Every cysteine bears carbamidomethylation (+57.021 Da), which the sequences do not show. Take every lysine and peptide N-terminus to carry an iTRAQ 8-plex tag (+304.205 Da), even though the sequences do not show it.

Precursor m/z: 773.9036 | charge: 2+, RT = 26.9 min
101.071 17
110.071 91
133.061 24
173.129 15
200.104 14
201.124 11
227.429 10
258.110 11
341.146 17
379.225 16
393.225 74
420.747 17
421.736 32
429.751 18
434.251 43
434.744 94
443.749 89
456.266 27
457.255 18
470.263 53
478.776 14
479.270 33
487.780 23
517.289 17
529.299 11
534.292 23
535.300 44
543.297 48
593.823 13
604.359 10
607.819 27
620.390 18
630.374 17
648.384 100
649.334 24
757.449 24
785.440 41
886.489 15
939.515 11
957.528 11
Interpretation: ETLHTAQETVN
Match confidence: 0.99
Formula: C58[13C]7H107N18[15N]O24 | Precursor mass error: -1.0 ppm | Backbone bonds with an ion: 9 of 10 | Neutral mass: 1545.793 Da | Order taken from the database: T9-V10
Marked peaks:
| m/z | ion |
|---|---|
| 133.061 | y1 |
| 434.251 | b1 |
| 535.300 | b2 |
| 648.384 | b3 |
| 785.440 | b4 |
| 886.489 | b5 |
| 443.749 | b5²⁺ |
| 957.528 | b6 |
| 479.270 | b6²⁺ |
| 543.297 | b7²⁺ |
| 607.819 | b8²⁺ |
| 517.289 | b2-H2O |
| 630.374 | b3-H2O |
| 434.744 | b5-H2O²⁺ |
| 939.515 | b6-H2O |
| 470.263 | b6-H2O²⁺ |
| 534.292 | b7-H2O²⁺ |
| 649.334 | b9-H2O²⁺ |
| 620.390 | a3 |
| 757.449 | a4 |
| 173.129 | internal-TV-CO |
| 200.104 | internal-AQ |
| 201.124 | internal-TV |
| 258.110 | internal-QE |
| 101.071 | imm(Q) |
| 110.071 | imm(H) |

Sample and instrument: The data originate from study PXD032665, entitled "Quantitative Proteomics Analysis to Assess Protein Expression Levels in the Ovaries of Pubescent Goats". Species of origin: Capra hircus. Conditions of this sample: strain: Anhui white goat; material: ovary; itraq mix: prepubertal and pubertal ovaries. For digestion, trypsin was used. Note that the instrument was Q Exactive HF.